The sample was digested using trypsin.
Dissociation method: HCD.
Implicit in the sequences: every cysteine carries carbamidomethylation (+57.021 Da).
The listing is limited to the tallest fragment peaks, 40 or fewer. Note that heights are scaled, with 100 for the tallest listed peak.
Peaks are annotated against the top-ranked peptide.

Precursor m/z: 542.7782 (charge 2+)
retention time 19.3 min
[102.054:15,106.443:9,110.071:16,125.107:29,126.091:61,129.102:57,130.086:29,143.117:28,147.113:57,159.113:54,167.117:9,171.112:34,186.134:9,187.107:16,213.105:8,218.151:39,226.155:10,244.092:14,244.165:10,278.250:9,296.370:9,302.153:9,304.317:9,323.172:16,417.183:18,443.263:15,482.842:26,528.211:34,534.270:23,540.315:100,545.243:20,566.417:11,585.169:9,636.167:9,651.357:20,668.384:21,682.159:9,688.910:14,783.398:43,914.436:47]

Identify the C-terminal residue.
K, that is, lysine.

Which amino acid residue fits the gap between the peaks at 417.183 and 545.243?
Between the peaks lies a gap of 128.060, matching glutamine (Q), for which the residue mass is 128.059.

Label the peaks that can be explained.
147.113 y1 +K; 218.151 y2 +A; 443.263 y4 +PQ; 540.315 y5 +P; 668.384 y6 +Q; 783.398 y7 +D; 914.436 y8 +M; 171.112 b1 +(+42.01)-K; 302.153 b2 +M; 417.183 b3 +D; 545.243 b4 +Q; 129.102 y1-H2O; 130.086 y1-NH3; 651.357 y6-NH3; 528.211 b4-NH3; 143.117 a1; 534.270 prec-NH3++; 244.092 int. DQ; 323.172 int. QPP

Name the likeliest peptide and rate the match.
(+42.01)-KMDQPPQAK (0.99)

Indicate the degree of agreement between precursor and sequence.
Expected m/z 542.7764; deviation +3.3 ppm.